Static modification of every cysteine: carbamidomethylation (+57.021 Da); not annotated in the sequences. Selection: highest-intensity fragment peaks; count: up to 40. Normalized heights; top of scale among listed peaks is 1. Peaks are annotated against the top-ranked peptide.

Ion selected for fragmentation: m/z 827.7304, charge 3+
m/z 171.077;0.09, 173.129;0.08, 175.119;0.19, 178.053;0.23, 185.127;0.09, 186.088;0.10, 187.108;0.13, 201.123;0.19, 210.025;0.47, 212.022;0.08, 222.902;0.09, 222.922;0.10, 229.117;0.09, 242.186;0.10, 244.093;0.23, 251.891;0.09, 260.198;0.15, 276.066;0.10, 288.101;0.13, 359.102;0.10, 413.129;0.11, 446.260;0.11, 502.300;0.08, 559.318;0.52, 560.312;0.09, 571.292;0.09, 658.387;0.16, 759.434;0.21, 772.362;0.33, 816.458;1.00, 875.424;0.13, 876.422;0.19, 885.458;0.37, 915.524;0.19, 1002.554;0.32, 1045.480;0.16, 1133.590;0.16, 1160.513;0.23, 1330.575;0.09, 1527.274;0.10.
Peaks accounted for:
- 260.20: y2 +IK
- 502.30: y5 +GQG
- 559.32: y6 +G
- 658.39: y7 +V
- 759.43: y8 +T
- 816.46: y9 +G
- 915.52: y10 +V
- 1002.55: y11 +S
- 1133.59: y12 +M
- 571.29: b5
- 772.36: b7 +SN
- 885.46: b8 +I
- 1045.48: b9 +C
- 1160.51: b10 +D
- 242.19: y2-H2O
- 1330.58: b12-H2O
- 173.13: int(TV-CO)
- 186.09: int(GQ)
- 187.11: int(SV)
- 201.12: int(TV)
- 276.07: int(CD)
Rank 1: LPMQTSNICDTSMSVGTVGGQGIK (99%)
Mods: only the fixed ones | Explained intensity: 64% | Bond coverage: 14 of 23 | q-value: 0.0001 | Taxon: Homo sapiens | Precursor neutral mass: 2480.169 Da

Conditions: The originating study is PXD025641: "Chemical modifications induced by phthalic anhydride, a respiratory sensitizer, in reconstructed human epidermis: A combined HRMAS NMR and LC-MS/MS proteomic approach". This sample is of Homo sapiens origin. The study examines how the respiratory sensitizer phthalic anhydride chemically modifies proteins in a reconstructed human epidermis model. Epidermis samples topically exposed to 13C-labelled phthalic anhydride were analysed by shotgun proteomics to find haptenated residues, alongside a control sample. Experimental condition: material: reconstructed human epidermis; treatment: phthalic anhydride (13C). The protease here was trypsin. Mass spectrometer: Q Exactive HF.